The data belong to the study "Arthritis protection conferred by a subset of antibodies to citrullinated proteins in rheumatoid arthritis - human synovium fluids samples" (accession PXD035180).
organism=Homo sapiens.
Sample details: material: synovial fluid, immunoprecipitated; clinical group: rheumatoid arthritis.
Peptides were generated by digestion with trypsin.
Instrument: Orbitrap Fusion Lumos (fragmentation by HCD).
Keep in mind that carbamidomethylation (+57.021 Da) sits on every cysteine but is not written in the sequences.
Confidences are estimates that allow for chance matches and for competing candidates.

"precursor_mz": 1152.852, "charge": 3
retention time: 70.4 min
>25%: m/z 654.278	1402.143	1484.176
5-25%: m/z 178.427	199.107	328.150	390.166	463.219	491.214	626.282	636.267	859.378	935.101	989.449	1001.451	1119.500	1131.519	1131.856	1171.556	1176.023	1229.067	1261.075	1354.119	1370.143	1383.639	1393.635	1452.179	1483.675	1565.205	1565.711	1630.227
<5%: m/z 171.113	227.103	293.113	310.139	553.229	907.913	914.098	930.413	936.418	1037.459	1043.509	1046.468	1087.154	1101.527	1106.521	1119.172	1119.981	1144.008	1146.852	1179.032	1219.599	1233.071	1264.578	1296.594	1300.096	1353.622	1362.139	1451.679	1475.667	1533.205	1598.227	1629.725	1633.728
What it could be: {"TPEYYPNAGLIM[Oxidation]NYCRNPDAVAAPYCYTR": 0.99}
Modified residues: oxidation on M12; Molecular formula: C152H222N40O47S3; Calculated monoisotopic mass: 3455.5373 Da; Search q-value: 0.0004; From protein: Apolipoprotein(a) (LPA, P08519); Order not shown by the fragments: G9-L10, M12-N17, P18-D19, A20-V21, P24-R29
Explained peaks: y6 859.378 | y7 +A 930.413 | y8 +A 1001.451 | y10 +AV 1171.556 | y12 +PD 1383.639 | y19++ 1176.023 | y21++ +GL 1261.075 | y22++ +A 1296.594 | y23++ +N 1353.622 | y24++ +P 1402.143 | y25++ +Y 1483.675 | y26++ +Y 1565.205 | y27++ +E 1629.725 | y28+++ +P 1119.172 | b2 +TP 199.107 | b3 +E 328.150 | b4 +Y 491.214 | b5 +Y 654.278 | b8 +PNA 936.418 | b10 +GL 1106.521 | b11 +I 1219.599 | b17++ 1037.459 | y24-CH4SO++ 1370.143 | y24-NH3++ 1393.635 | y25-CH4SO++ 1451.679 | y26-CH4SO++ 1533.205 | b3-H2O 310.139 | b5-H2O 636.267 | a2 171.113 | a4 463.219 | a5 626.282 | p-CH4SO+++ 1131.519 | p-H2O+++ 1146.852 | int. PE 227.103 | int. EY 293.113 | int. PEY 390.166 | int. PEYY 553.229 | y28+++ isotope 1119.500 | p-CH4SO+++ isotope 1131.856 | y23++ isotope 1354.119 | y25-CH4SO++ isotope 1452.179 | y25++ isotope 1484.176 | y26++ isotope 1565.711 | y27++ isotope 1630.227